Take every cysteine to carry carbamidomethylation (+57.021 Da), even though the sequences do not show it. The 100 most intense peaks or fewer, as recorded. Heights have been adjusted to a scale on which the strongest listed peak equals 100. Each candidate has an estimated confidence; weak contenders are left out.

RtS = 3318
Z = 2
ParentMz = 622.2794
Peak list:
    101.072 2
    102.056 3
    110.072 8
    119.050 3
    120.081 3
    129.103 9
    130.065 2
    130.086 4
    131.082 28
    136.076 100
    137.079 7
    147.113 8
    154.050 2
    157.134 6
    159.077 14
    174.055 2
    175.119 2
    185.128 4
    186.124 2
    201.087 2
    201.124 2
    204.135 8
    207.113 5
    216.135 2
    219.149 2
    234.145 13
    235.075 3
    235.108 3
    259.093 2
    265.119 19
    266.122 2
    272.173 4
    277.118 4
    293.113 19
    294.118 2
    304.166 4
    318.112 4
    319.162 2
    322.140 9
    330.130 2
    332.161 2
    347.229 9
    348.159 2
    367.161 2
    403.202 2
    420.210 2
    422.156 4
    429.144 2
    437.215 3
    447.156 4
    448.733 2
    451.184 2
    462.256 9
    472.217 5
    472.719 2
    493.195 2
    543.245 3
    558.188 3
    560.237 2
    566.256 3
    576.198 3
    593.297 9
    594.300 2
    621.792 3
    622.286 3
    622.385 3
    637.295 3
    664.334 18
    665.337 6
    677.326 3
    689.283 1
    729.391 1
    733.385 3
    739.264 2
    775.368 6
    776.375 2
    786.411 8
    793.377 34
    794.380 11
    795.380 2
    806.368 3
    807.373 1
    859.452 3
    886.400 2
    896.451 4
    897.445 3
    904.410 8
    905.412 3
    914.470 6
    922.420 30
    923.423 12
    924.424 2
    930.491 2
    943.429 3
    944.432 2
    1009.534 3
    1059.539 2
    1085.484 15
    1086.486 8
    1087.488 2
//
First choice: SAYQ[Deamidated]EAMDISK
Reliability: 99%
Competing matches: none close
Mods: deamidation on Q4 | Elemental formula: C52H82N12O21S | Error: +0.3 ppm | Source protein: 14-3-3 protein sigma (SFN, P31947) | Protein's organism: Homo sapiens | Measured neutral mass: 1242.544 Da | Order not shown by the fragments: S1-A2
Peak annotations:
102.056 immonium E
129.103 y_1-H2O
130.086 y_1-NH3
131.082 a_2
136.076 immonium Y
137.079 immonium Y 13C
147.113 y_1
159.077 b_2
201.087 internal EA
201.124 internal IS
207.113 internal AY-CO
216.135 y_2-H2O
234.145 y_2
235.108 internal AY
259.093 internal Q[Deamidated]E
265.119 internal YQ[Deamidated]-CO
266.122 internal YQ[Deamidated]-CO 13C
293.113 internal YQ[Deamidated]
294.118 internal YQ[Deamidated] 13C
318.112 internal AMD
322.140 b_3
330.130 internal Q[Deamidated]EA
347.229 y_3
422.156 internal YQ[Deamidated]E
447.156 internal EAMD
451.184 b_4
462.256 y_4
493.195 internal AYQ[Deamidated]E
543.245 y_9 2+
593.297 y_5
594.300 y_5 13C
664.334 y_6
665.337 y_6 13C
775.368 y_7-H2O
776.375 y_7-H2O 13C
793.377 y_7
794.380 y_7 13C
795.380 y_7 13C2
904.410 y_8-H2O
905.412 y_8-H2O 13C
922.420 y_8
923.423 y_8 13C
924.424 y_8 13C2
1085.484 y_9
1086.486 y_9 13C
1087.488 y_9 13C2

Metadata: Taxon: Homo sapiens. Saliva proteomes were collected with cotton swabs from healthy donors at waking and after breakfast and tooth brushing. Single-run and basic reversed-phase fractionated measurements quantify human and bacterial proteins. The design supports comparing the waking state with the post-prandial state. The protease used was trypsin. Fragmentation technique: HCD.